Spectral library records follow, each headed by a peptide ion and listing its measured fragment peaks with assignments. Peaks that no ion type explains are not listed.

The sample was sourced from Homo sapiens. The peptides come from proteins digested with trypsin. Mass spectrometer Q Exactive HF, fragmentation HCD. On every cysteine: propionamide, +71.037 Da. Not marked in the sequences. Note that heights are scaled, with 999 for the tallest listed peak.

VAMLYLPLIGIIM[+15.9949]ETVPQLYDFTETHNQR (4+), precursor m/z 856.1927
    (242.15 95) <internal QL>
    (249.16 102) <internal LY-CO>
    (277.08 112) <internal M[+15.9949]E>
    (277.15 85) <internal LY>
    (302.15 222) <b3>
    (324.23 147) <internal LPL>
    (339.20 125) <internal PQL>
    (381.25 105) <internal PLIG>
    (415.23 99) <b4>
    (417.22 117) <y3>
    (494.33 117) <internal PLIGI>
    (578.30 166) <b5>
    (607.42 113) <internal PLIGII>
    (617.29 93) <internal PQLYD>
    (655.32 197) <y5>
    (691.38 157) <b6>
    (712.34 102) <y11++>
    (784.37 142) <y6>
    (824.89 941) <y13++>
    (874.42 76) <y14++>
    (874.92 117) <y14++ 13C>
    (885.42 111) <y7>
    (901.52 78) <b8>
    (911.13 96) <y23+++>
    (1032.48 289) <y8>
    (1063.00 133) <y17++>
    (1071.63 189) <b10>
    (1119.54 99) <y18++>
    (1147.51 304) <y9>
    (1310.58 345) <y10>
    (1423.65 244) <y11>
    (1648.78 999) <y13>
Estimated confidence: 99%

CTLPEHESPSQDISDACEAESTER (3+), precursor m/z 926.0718
    (201.12 42) <internal IS>
    (244.09 40) <internal QD>
    (248.11 72) <a2>
    (258.09 127) <b2-H2O>
    (276.10 176) <b2>
    (371.18 219) <b3-H2O>
    (389.19 132) <b3>
    (405.21 49) <y3>
    (428.18 144) <internal PSQD>
    (492.24 252) <y4>
    (498.21 62) <y8++>
    (580.23 70) <internal PEHES>
    (621.29 190) <y5>
    (689.29 86) <b12-H2O++>
    (692.32 413) <y6>
    (698.30 372) <b12++>
    (752.34 51) <b6>
    (803.35 58) <y7-H2O>
    (821.36 351) <y7>
    (881.39 83) <b7>
    (950.41 53) <b8-H2O>
    (968.42 320) <b8>
    (995.41 608) <y8>
    (1066.45 406) <y9>
    (1081.45 52) <y19++>
    (1134.50 58) <b10-H2O>
    (1152.50 93) <b10>
    (1181.47 395) <y10>
    (1185.50 50) <y21-H2O++>
    (1194.51 135) <y21++>
    (1250.51 87) <y11-H2O>
    (1251.04 46) <y22++>
    (1268.51 999) <y11>
    (1280.56 74) <b11>
    (1381.61 112) <y12>
    (1395.59 317) <b12>
    (1496.62 146) <y13>
    (1508.68 104) <b13>
    (1710.74 74) <b15>
    (1781.77 75) <b16>
Estimated confidence: 90%